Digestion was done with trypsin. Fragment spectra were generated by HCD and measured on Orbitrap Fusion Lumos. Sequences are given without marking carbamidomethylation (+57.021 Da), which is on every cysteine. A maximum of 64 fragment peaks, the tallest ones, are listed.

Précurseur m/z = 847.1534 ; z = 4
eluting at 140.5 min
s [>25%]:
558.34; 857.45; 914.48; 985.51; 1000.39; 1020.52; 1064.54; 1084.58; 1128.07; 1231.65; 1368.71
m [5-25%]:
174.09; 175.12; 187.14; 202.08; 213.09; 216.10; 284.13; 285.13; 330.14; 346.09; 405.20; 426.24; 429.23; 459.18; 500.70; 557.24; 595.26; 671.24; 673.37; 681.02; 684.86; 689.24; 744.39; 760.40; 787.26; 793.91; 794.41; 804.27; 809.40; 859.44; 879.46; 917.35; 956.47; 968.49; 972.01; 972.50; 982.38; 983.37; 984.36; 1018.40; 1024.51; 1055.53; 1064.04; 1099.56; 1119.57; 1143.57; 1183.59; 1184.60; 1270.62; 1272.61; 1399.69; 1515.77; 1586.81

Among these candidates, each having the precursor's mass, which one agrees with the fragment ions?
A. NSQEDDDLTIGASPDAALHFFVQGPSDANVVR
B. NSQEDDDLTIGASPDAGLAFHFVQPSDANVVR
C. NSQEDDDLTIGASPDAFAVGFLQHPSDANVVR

B = NSQEDDDLTIGASPDAGLAFHFVQPSDANVVR. Counting the matched b and y ions gives 20 for A, 28 for B and 20 for C.

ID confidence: confident, 99%
Fragment annotation: 174.09 -> a2 | 175.12 -> y1 | 202.08 -> b2 | 213.09 -> internal-PD | 216.10 -> internal-SQ | 284.13 -> internal-PDA | 285.13 -> internal-FH | 330.14 -> b3 | 346.09 -> internal-DDD | 429.23 -> y8^2+ | 459.18 -> b4 | 558.34 -> y5 | 673.37 -> y6 | 684.86 -> y12^2+ | 689.24 -> b6 | 760.40 -> y7 | 793.91 -> y14^2+ | 794.41 -> y14^2+ isotope | 804.27 -> b7 | 857.45 -> y8 | 914.48 -> y17^2+ | 917.35 -> b8 | 968.49 -> y9-NH3 | 972.01 -> y18^2+ | 985.51 -> y9 | 1000.39 -> b9-H2O | 1018.40 -> b9 | 1020.52 -> y19^2+ | 1055.53 -> y20-NH3^2+ | 1064.04 -> y20^2+ | 1064.54 -> y20^2+ isotope | 1084.58 -> y10 | 1099.56 -> y21^2+ | 1119.57 -> y22-NH3^2+ | 1128.07 -> y22^2+ | 1184.60 -> y23^2+ | 1231.65 -> y11 | 1368.71 -> y12 | 1515.77 -> y13 | 1586.81 -> y14